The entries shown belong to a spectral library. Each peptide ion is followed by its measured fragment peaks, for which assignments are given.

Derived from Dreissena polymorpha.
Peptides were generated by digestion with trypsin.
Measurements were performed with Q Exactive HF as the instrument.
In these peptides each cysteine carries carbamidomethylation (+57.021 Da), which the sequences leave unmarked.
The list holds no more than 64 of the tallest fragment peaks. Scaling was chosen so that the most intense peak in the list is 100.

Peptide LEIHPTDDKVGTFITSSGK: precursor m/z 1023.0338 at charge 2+
BEGIN PEAKS
156.0763 ... 3.2,
166.0606 ... 5.4,
168.0654 ... 10.6,
173.1286 ... 3.4,
175.1181 ... 2.9,
178.1340 ... 12.8,
186.0755 ... 8.3,
204.0865 ... 24.3,
204.1331 ... 6.8 = y2,
206.1286 ... 5.5,
215.1380 ... 7.4 = a2,
223.1553 ... 19.6 = int IH-CO,
234.1222 ... 5.4,
235.1184 ... 15.7 = int HP,
243.1337 ... 26.7 = b2,
251.1502 ... 17.4 = int IH,
291.1656 ... 12.5 = y3,
335.1700 ... 11.8,
378.1990 ... 21.7 = y4,
380.1912 ... 7.0 = int EIH,
408.1876 ... 16.5,
429.1597 ... 5.7 = int PTDD,
448.2540 ... 8.5,
465.2816 ... 45.6 = a4,
479.2461 ... 30.3 = y5,
493.2764 ... 69.4 = b4,
557.2552 ... 6.5 = int PTDDK,
592.3300 ... 11.8 = y6,
656.3239 ... 5.7 = int PTDDKV,
739.3981 ... 11.1 = y7,
776.3624 ... 6.0,
776.8932 ... 17.9 = y15²⁺,
806.3942 ... 9.1 = b7,
814.3923 ... 3.4,
836.4196 ... 10.6 = y16-H2O²⁺,
845.4313 ... 12.9 = y16²⁺,
846.4185 ... 9.2,
897.4704 ... 24.4 = y9,
901.9710 ... 6.7 = y17²⁺,
921.4271 ... 8.7 = b8,
961.4631 ... 6.7,
996.5335 ... 11.8 = y10,
1014.0251 ... 7.2 = precursor-H2O²⁺,
1014.5369 ... 11.2,
1049.5215 ... 6.5 = b9,
1074.5400 ... 11.7,
1124.6298 ... 19.1 = y11,
1130.5841 ... 6.2 = b10-H2O,
1176.6025 ... 3.0,
1239.6638 ... 12.6 = y12,
1262.6298 ... 2.9,
1354.6840 ... 6.1 = y13,
1360.6034 ... 6.1,
1406.6687 ... 3.0,
1424.6937 ... 6.1,
1437.7194 ... 3.5 = y14-H2O,
1453.7238 ... 6.1 = b13,
1455.7163 ... 9.8 = y14,
1518.7230 ... 8.6,
1534.7705 ... 14.5 = y15-H2O,
1552.7850 ... 100.0 = y15,
1566.7921 ... 6.3 = b14,
1667.8439 ... 3.2 = b15,
1689.8444 ... 5.6 = y16
END PEAKS
ID confidence: near certain

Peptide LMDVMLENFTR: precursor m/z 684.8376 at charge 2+
BEGIN PEAKS
101.0713 ... 9.6,
102.0555 ... 5.3 = imm. E,
104.0532 ... 39.8 = imm. M,
110.0716 ... 10.9,
119.0494 ... 5.8,
120.0810 ... 45.5 = imm. F,
129.1024 ... 26.9,
130.0687 ... 17.6,
130.0865 ... 8.1,
136.0757 ... 84.1,
147.1128 ... 7.5,
158.0927 ... 6.4 = y1-NH3,
159.0920 ... 6.3,
169.1335 ... 100.0,
173.1288 ... 12.0,
175.0902 ... 31.3,
175.1187 ... 37.7 = y1,
187.1075 ... 18.0 = int DV-CO,
197.1279 ... 9.2,
201.1234 ... 8.6,
203.0844 ... 16.0,
204.1335 ... 10.4,
207.1135 ... 5.8,
215.1031 ... 9.0 = int DV,
217.1368 ... 82.6 = a2,
231.1165 ... 8.1 = int VM,
245.1318 ... 33.0 = b2,
247.0751 ... 16.4 = int MD,
267.1497 ... 9.1,
276.1671 ... 7.8 = y2,
279.0973 ... 11.6,
305.1839 ... 12.0,
346.1418 ... 21.8 = int MDV,
350.1356 ... 6.3,
360.1584 ... 64.5 = b3,
378.1657 ... 6.9,
398.1736 ... 6.2,
404.2510 ... 5.5,
431.2342 ... 9.5 = a4,
459.2266 ... 7.4 = b4,
519.2764 ... 7.6,
520.2568 ... 7.0,
537.2784 ... 27.2 = y4,
606.3369 ... 9.5,
665.3243 ... 8.3,
666.3192 ... 29.4 = y5,
682.3449 ... 10.0,
717.3690 ... 5.5,
729.3611 ... 15.7,
729.8622 ... 30.2,
779.4058 ... 53.5 = y6,
785.9022 ... 10.5,
786.4033 ... 37.9,
835.4152 ... 8.0,
843.9235 ... 13.5,
871.5007 ... 8.6,
910.4440 ... 82.0 = y7,
925.4479 ... 18.6,
960.9678 ... 12.9,
982.4957 ... 7.3,
1009.5108 ... 27.5 = y8,
1095.5865 ... 6.2,
1124.5397 ... 70.8 = y9,
1255.5942 ... 8.0
END PEAKS
ID confidence: near certain

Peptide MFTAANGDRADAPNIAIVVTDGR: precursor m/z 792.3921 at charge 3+
BEGIN PEAKS
170.0921 ... 6.3,
173.0924 ... 5.1 = int TA,
175.1186 ... 15.1 = y1,
185.1273 ... 5.4 = int IA,
206.0992 ... 20.5,
212.1027 ... 34.6 = int PN,
214.3488 ... 5.4,
214.3717 ... 6.5,
231.1146 ... 4.7,
232.1142 ... 5.1,
232.1404 ... 100.0 = y2,
244.1297 ... 4.6 = int TAA,
246.0904 ... 5.2,
251.1210 ... 67.3 = a2,
279.1169 ... 20.2 = b2,
297.1906 ... 4.4,
302.1496 ... 6.6,
325.1880 ... 11.1 = int PNI,
330.1423 ... 6.1 = y3-NH3,
347.1689 ... 6.4 = y3,
362.1528 ... 17.6 = b3-H2O,
380.1627 ... 20.7 = b3,
396.2226 ... 6.8 = int APNI,
448.2142 ... 20.6 = y4,
530.2578 ... 4.7 = y5-NH3,
531.2902 ... 10.3,
547.2834 ... 48.7 = y5,
646.3514 ... 77.6 = y6,
679.8372 ... 5.7,
700.3016 ... 11.3,
759.4365 ... 74.6 = y7,
761.4366 ... 4.8,
771.3416 ... 5.4,
784.4397 ... 4.6 = y15²⁺,
800.3759 ... 5.3 = b16-NH3²⁺,
830.4723 ... 73.7 = y8,
832.4648 ... 5.0,
870.9541 ... 12.3,
872.3900 ... 13.3,
911.3843 ... 4.2,
927.4758 ... 16.1 = y18²⁺,
943.3936 ... 4.8,
943.5746 ... 6.2,
963.0017 ... 20.1 = y19²⁺,
963.4913 ... 23.2,
982.4395 ... 4.4,
998.5054 ... 16.2 = y20²⁺,
999.0210 ... 6.5,
1019.4594 ... 4.7,
1040.5203 ... 4.3 = y21-NH3²⁺,
1049.0310 ... 31.3 = y21²⁺,
1053.4816 ... 4.9,
1057.6045 ... 5.8 = y10,
1122.5593 ... 4.6 = y22²⁺,
1123.0795 ... 5.1,
1126.5535 ... 6.2,
1132.5251 ... 5.0,
1150.4941 ... 38.8 = b11,
1154.6381 ... 4.9 = y11,
1221.5341 ... 37.1 = b12,
1225.6898 ... 16.3 = y12,
1226.6718 ... 12.6,
1415.5975 ... 4.3 = b14-NH3,
1432.6241 ... 14.9 = b14
END PEAKS
ID confidence: very likely

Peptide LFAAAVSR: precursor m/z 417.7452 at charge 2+
BEGIN PEAKS
60.0450 ... 2.2 = imm. S,
70.0658 ... 10.6,
72.0814 ... 7.3 = imm. V,
84.0449 ... 5.0,
84.0811 ... 7.5,
86.0969 ... 100.0 = imm. L/I,
99.0558 ... 2.4,
110.0714 ... 24.1,
112.0867 ... 2.2 = imm. R-NH3,
115.0869 ... 2.4 = int AA-CO,
116.0706 ... 2.7,
117.0665 ... 1.7,
120.0809 ... 80.0 = imm. F,
129.1021 ... 7.9,
130.0624 ... 1.4,
130.0855 ... 1.5,
136.0754 ... 20.8,
143.0812 ... 4.7 = int AA,
147.1126 ... 5.8,
158.0926 ... 2.3 = y1-NH3,
175.1190 ... 23.1 = y1,
191.1186 ... 2.9 = int FA-CO,
214.1177 ... 10.6 = int AAA,
214.2176 ... 5.8,
219.1120 ... 4.5 = int FA,
225.0980 ... 2.1,
230.1290 ... 5.1,
231.1125 ... 5.3,
233.1647 ... 65.5 = a2,
245.1251 ... 7.0 = y2-NH3,
258.1229 ... 2.6,
260.1988 ... 1.7,
261.1596 ... 22.0 = b2,
262.1511 ... 2.8 = y2,
285.1931 ... 1.9,
290.1490 ... 1.8 = int FAA,
306.1674 ... 10.6,
306.6649 ... 1.8,
332.1966 ... 5.1 = b3,
346.9736 ... 1.7,
349.6816 ... 6.8,
359.2396 ... 5.1,
361.2207 ... 4.4 = y3,
432.2546 ... 16.0 = y4,
444.3166 ... 1.6,
474.2676 ... 10.9 = b5,
503.2935 ... 24.5 = y5,
521.2537 ... 1.7,
556.3184 ... 1.9 = y6-H2O,
574.3303 ... 81.6 = y6,
611.3205 ... 2.4,
721.4016 ... 10.3 = y7
END PEAKS
ID confidence: near certain

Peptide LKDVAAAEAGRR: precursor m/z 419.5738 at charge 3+
BEGIN PEAKS
102.0553 ... 2.2 = imm. E,
110.0718 ... 5.5,
112.0872 ... 3.6 = imm. R-NH3,
115.0869 ... 5.1 = int AA-CO,
120.0807 ... 1.2,
129.1023 ... 100.0,
136.0755 ... 1.4,
143.0819 ... 1.7 = int AA,
143.1175 ... 1.6 = int VA-CO,
147.1132 ... 1.5,
149.0234 ... 32.0,
158.0929 ... 1.4 = y1-NH3,
167.0338 ... 1.5,
171.1123 ... 3.4 = int VA,
175.1189 ... 19.2 = y1,
187.1077 ... 22.9 = int DV-CO,
197.1666 ... 1.3,
213.3880 ... 1.7,
213.4137 ... 5.6,
214.1196 ... 1.4 = int AAA,
215.1028 ... 17.6 = int DV,
225.1593 ... 1.8 = b2-NH3,
226.1182 ... 3.8,
230.1424 ... 7.7 = y4²⁺,
242.1850 ... 1.8 = b2,
244.1299 ... 1.2 = int KD,
272.1234 ... 4.2 = int AAE,
286.1396 ... 9.3 = int DVA,
294.6628 ... 1.1 = y5²⁺,
330.1836 ... 1.4 = y6²⁺,
357.1733 ... 1.7 = int DVAA,
365.6992 ... 6.7 = y7²⁺,
371.2138 ... 1.6 = y3-NH3,
376.2032 ... 2.2,
382.2184 ... 1.3,
401.2209 ... 22.8 = y8²⁺,
442.2512 ... 5.9 = y4-NH3,
450.7543 ... 36.4 = y9²⁺,
459.2777 ... 4.3 = y4,
499.7559 ... 2.2 = y10-NH3²⁺,
503.2561 ... 1.4,
508.2673 ... 58.5 = y10²⁺,
532.3019 ... 1.2,
556.2836 ... 1.3,
563.8010 ... 1.4 = y11-NH3²⁺,
571.2930 ... 4.5 = y5-NH3,
572.3132 ... 12.4 = y11²⁺,
588.3224 ... 1.1 = y5,
642.3242 ... 6.8 = y6-NH3,
645.3283 ... 1.4,
659.3542 ... 4.2 = y6,
670.3679 ... 1.4,
688.3633 ... 1.3,
713.3668 ... 5.9 = y7-NH3,
730.3925 ... 2.0 = y7,
741.4012 ... 1.3,
784.4075 ... 6.6 = y8-NH3,
801.4372 ... 4.2 = y8,
859.4232 ... 3.5
END PEAKS
ID confidence: near certain

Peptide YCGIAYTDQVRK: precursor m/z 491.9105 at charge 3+
BEGIN PEAKS
107.0498 ... 1.2,
110.0715 ... 4.0,
119.0496 ... 5.9,
127.0501 ... 3.6,
129.1021 ... 2.3 = y1-H2O,
130.0861 ... 1.0 = y1-NH3,
133.0432 ... 4.5 = imm. C(cam),
136.0757 ... 100.0 = imm. Y,
143.1179 ... 16.8 = int GI-CO,
147.0437 ... 2.7,
147.1125 ... 1.4 = y1,
171.1131 ... 11.3 = int GI,
173.1289 ... 1.3,
175.1187 ... 3.4,
181.0972 ... 22.6,
190.0642 ... 2.5 = int CG-CO,
207.1127 ... 12.0 = int AY-CO,
218.0593 ... 12.6 = int CG,
235.1078 ... 2.4 = int AY,
242.1499 ... 5.7 = int GIA,
257.1612 ... 2.7 = y4-NH3²⁺,
266.1233 ... 1.2,
274.1879 ... 1.1,
290.1140 ... 4.3,
296.1061 ... 1.3 = a2,
303.1479 ... 4.7,
303.2121 ... 2.3 = y2,
307.0758 ... 2.5,
324.1007 ... 4.0 = b2,
331.1432 ... 12.3 = int CGI,
373.7121 ... 2.4 = y6²⁺,
376.2382 ... 3.2,
381.1228 ... 3.9 = b3,
402.1841 ... 1.7,
402.2441 ... 2.7,
455.2453 ... 3.4 = y7²⁺,
481.7552 ... 1.4 = y8-H2O²⁺,
494.2047 ... 1.2 = b4,
513.3170 ... 2.3 = y4-NH3,
517.2732 ... 3.2,
530.3411 ... 11.3 = y4,
618.3215 ... 5.0,
645.3676 ... 10.7 = y5,
746.4150 ... 18.5 = y6,
781.3854 ... 3.8,
852.4180 ... 4.9,
891.4681 ... 1.4 = y7-H2O,
909.4799 ... 15.0 = y7,
962.5006 ... 2.4 = y8-H2O,
980.5172 ... 19.5 = y8
END PEAKS
ID confidence: near certain